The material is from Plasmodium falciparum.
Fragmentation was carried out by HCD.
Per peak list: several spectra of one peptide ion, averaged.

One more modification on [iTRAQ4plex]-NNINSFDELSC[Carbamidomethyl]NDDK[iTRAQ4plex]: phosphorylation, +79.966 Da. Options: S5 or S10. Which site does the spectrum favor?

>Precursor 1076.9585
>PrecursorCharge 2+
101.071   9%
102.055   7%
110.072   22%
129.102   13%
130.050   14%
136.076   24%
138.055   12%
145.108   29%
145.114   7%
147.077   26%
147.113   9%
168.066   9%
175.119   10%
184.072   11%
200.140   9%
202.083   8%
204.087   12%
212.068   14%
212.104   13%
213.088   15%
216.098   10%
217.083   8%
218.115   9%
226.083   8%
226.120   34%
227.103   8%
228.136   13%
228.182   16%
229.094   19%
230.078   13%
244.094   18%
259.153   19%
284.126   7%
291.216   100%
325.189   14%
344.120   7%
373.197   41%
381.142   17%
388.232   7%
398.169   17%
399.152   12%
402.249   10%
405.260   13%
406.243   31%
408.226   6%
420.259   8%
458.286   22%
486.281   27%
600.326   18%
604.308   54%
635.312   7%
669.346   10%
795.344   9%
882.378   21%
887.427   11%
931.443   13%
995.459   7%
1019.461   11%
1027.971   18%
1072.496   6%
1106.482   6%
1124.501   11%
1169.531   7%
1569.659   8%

The evidence from y7 at 995.459 and y8 at 1124.501 fits S5 and not S10. The location is S5: [iTRAQ4plex]-NNINS[Phospho]FDELSC[Carbamidomethyl]NDDK[iTRAQ4plex].

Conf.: very strong
Assignments:
Imm-E 102.055
tag ion 145.108
b1 259.153
y1 291.216
b2 373.197
y2-18 388.232
y2 406.243
a3 458.286
b3 486.281
b4 600.326
y4 635.312
b5-98 669.346
y5 795.344
y6 882.378
b7-98 931.443
y7 995.459
parent-98(2+) 1027.971
y8 1124.501
y12-98 1569.659